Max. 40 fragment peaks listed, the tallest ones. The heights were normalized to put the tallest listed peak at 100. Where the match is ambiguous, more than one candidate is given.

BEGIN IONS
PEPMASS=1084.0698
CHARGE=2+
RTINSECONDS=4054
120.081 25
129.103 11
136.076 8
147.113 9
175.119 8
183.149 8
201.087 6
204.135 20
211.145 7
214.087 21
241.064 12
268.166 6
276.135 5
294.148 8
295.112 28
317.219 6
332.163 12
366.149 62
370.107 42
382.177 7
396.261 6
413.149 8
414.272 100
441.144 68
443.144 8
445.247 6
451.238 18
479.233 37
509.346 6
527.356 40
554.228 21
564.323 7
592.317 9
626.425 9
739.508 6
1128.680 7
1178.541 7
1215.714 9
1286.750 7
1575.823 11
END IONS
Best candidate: FM[Oxidation]ALIC[Carbamidomethyl]EASGGGAFLVLPLGK
Assignment confidence: 0.99
Modifications: oxidation on M2 and carbamidomethylation on C6
Chemical formula: C99H159N23O27S2
Monoisotopic mass: 2166.1217 Da
Matched intensity: 68%
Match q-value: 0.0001
Source protein: Coronin-1A (Coro1a, O89053)
Protein's organism: Mus musculus
Order taken from the database: F1-M2, C6-E7, G10-F14
Peaks accounted for: 147.113 is y1; 204.135 is y2; 317.219 is y3; 414.272 is y4; 527.356 is y5; 626.425 is y6; 739.508 is y7; 1128.680 is y12; 1215.714 is y13; 1286.750 is y14; 1575.823 is y16; 295.112 is b2; 366.149 is b3; 479.233 is b4; 592.317 is b5; 129.103 is y1-H2O; 396.261 is y4-H2O; 451.238 is a4; 564.323 is a5; 183.149 is LP-CO internal; 201.087 is EA internal; 211.145 is LP internal; 268.166 is PLG internal; 276.135 is GAF internal; 332.163 is M[Oxidation]AL internal; 445.247 is M[Oxidation]ALI internal; 120.081 is imm(F)

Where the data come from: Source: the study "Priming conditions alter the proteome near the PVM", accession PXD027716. The sample is from Mus musculus. Sample details: strain: T. gondii ME49 expressing GFP and luciferase; material: bone marrow-derived dendritic cells; treatment: Toxoplasma gondii infection; time: 2 h post-infection. Peptides were produced with trypsin as the protease. MS/MS on Q Exactive HF, fragmentation by HCD.